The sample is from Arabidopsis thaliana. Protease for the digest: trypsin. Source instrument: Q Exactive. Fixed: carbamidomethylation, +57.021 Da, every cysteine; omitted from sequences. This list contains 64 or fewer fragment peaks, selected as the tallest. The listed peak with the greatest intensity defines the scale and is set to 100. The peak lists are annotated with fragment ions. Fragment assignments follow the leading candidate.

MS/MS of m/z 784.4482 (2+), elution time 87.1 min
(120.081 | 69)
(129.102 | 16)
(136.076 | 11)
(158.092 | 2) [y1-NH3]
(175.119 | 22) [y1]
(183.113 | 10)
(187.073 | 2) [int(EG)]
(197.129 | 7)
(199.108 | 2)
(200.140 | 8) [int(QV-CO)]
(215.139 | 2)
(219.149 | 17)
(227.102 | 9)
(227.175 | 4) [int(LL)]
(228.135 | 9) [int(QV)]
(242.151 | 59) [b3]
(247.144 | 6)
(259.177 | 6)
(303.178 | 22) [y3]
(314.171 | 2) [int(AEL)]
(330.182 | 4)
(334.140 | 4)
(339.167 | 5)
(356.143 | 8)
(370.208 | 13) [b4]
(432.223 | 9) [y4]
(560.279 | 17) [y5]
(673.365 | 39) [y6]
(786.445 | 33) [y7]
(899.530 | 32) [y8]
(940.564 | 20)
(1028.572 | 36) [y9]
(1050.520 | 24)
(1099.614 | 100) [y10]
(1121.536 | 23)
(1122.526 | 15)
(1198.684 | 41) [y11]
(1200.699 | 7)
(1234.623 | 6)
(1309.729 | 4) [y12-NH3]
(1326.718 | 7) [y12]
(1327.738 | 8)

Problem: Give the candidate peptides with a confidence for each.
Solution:
1. GAIQVAELLLQEGAR, very likely

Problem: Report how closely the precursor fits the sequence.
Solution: The m/z calculates to 784.4438, so the error is +5.7 ppm.

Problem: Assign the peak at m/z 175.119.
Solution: That peak, m/z 175.119, is y1: the last residue (R), charge 1+.

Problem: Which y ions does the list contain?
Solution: y1, y3, y4, y5, y6, y7, y8, y9, y10, y11 and y12.

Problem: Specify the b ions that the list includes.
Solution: b3 and b4.